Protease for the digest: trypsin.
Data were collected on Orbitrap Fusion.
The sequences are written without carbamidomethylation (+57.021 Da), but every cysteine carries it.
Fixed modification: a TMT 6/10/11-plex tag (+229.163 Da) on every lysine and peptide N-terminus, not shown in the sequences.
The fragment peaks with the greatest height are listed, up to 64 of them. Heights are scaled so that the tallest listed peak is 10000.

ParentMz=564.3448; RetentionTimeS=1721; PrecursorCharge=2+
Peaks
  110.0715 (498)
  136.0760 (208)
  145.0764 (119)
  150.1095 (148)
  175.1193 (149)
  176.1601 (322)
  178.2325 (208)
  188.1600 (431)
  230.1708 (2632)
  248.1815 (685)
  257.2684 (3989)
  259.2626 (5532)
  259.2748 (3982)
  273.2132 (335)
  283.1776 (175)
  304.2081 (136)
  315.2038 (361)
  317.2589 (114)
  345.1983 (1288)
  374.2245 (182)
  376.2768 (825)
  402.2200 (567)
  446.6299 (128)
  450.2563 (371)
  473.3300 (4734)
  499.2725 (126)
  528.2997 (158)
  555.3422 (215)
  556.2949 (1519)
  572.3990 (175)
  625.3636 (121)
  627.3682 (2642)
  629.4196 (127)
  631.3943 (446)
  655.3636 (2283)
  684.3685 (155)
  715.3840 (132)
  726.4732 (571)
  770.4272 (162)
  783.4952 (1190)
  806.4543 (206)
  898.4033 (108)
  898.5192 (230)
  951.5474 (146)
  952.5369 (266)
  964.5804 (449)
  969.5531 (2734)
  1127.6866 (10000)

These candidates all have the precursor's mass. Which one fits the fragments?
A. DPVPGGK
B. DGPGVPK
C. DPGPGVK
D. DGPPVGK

B = DGPGVPK.

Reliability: 99%
Fragment assignments:
* 230.1708 = whole tag
* 345.1983 = b1
* 374.2245 = a2
* 376.2768 = y1
* 402.2200 = b2
* 473.3300 = y2
* 499.2725 = b3
* 528.2997 = a4
* 555.3422 = precursor-H2O^2
* 556.2949 = b4
* 572.3990 = y3
* 627.3682 = a5
* 629.4196 = y4
* 655.3636 = b5
* 726.4732 = y5
* 783.4952 = y6
* 1127.6866 = precursor